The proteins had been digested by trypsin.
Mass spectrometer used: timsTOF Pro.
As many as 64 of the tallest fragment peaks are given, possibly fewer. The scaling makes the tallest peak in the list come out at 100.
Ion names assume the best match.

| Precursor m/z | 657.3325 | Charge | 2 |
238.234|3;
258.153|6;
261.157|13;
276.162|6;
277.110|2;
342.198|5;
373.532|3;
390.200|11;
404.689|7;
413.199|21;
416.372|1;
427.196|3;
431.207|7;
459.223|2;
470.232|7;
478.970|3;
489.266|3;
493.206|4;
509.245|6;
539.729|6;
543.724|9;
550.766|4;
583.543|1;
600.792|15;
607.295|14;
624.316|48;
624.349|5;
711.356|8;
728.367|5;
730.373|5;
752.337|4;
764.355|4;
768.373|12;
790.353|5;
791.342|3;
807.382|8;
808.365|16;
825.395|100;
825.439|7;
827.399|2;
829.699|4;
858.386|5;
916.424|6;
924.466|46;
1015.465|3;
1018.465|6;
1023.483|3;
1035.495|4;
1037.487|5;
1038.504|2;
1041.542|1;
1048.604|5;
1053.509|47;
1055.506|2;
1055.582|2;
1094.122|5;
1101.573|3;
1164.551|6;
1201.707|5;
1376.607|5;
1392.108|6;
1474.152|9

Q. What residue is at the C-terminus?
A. Residue: arginine (R).

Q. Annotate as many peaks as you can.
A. y2 at 276.162, y5 at 624.316, y6 at 711.356, y7 at 768.373, y8 at 825.395, y8++ at 413.199, y10 at 1053.509, y11++ at 600.792, b2 at 261.157, b3 at 390.200, b4 at 489.266, b9 at 924.466, b10 at 1038.504, y2-H2O at 258.153, y5-NH3 at 607.295, y8-H2O at 807.382, y8-NH3 at 808.365, y8-NH3++ at 404.689, y10-H2O at 1035.495

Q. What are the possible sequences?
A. LFEVGGSPHNTR (near certain)

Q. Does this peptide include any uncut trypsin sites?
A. There are none.